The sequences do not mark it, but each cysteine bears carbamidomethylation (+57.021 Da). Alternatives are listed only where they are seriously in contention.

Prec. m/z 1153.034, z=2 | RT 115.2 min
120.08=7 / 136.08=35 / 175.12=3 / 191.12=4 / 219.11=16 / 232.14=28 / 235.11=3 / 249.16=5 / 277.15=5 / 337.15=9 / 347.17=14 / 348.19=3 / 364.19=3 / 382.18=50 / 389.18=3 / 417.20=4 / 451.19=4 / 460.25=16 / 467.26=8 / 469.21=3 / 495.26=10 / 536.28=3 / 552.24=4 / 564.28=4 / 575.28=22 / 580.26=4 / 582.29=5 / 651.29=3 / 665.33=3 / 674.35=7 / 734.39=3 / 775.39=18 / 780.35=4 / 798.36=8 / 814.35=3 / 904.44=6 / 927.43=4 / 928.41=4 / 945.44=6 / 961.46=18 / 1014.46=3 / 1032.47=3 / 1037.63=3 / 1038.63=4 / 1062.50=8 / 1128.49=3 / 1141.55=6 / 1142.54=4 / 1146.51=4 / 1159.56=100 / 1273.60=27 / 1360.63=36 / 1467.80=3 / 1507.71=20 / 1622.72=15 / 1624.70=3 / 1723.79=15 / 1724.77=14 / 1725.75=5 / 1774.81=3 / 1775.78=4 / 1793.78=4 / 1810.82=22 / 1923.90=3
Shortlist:
1. FAYLSTDFSNPTGETVDLDGR: 0.99
PTMs: none
Monoisotopic mass: 2304.0546 Da
Matched intensity: 84%
Backbone bonds with an ion: 19 of 20
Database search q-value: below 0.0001
Order not shown by the fragments: F1-A2
Identified fragments:
y1+	175.12
y2+	232.14
y3+	347.17
y4+	460.25
y5+	575.28
y6+	674.35
y7+	775.39
y8+	904.44
y9+	961.46
y10+	1062.50
y11+	1159.56
y12+	1273.60
y13+	1360.63
y14+	1507.71
y15+	1622.72
y17+	1810.82
y18+	1923.90
b2+	219.11
b3+	382.18
b4+	495.26
b5+	582.29
b7+	798.36
b8+	945.44
b9+	1032.47
b10+	1146.51
y11-H2O+	1141.55
y11-NH3+	1142.54
y17-NH3+	1793.78
b5-H2O+	564.28
b6-H2O+	665.33
b7-H2O+	780.35
b8-H2O+	927.43
b9-H2O+	1014.46
b10-H2O+	1128.49
a2+	191.12
a4+	467.26
internal-AY	235.11
internal-YL-CO	249.16
internal-YL	277.15
internal-AYL	348.19
immonium F	120.08
immonium Y	136.08

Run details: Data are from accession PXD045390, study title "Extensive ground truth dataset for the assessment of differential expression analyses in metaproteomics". Proteins were proteolysed with trypsin. Acquisition details: instrument Orbitrap Exploris 480, fragmentation HCD.